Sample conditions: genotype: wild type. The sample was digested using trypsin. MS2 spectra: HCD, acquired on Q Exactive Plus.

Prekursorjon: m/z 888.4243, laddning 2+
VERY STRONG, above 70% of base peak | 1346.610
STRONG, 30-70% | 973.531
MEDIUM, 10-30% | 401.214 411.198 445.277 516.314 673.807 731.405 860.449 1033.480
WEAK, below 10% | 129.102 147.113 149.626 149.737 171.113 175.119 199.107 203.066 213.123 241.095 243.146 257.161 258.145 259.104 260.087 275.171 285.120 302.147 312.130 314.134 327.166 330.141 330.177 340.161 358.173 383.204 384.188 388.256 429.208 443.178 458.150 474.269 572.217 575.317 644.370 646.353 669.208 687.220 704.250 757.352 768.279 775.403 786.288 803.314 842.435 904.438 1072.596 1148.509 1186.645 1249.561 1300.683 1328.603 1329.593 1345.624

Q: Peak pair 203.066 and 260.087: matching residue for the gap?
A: The spacing of 57.021 matches glycine (G), whose residue mass is 57.021.

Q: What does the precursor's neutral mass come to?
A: Neutral mass = 2 × (m/z − 1.00728) = 1774.834 Da.

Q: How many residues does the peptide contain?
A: 17 residues.

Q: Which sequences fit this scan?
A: SN[Deamidated]GSENNVLESQAGIQK (secure)

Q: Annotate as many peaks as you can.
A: y9 973.531; y7 731.405; y8 860.449; y4 445.277; y5 516.314; y10 1072.596; y2 275.171; y2-17 258.145; b7-17 687.220; y11 1186.645; y1-18 129.102; y12 1300.683; y2-18 257.161; b8-17 786.288; y8-18 842.435; b5-18 458.150; y6 644.370; y1 147.113; b8 803.314; b2 203.066; y3 388.256; b7 704.250; b3 260.087

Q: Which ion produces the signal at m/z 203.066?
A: The m/z 203.066 peak is b2, meaning the first 2 residues (SN), charge 1+.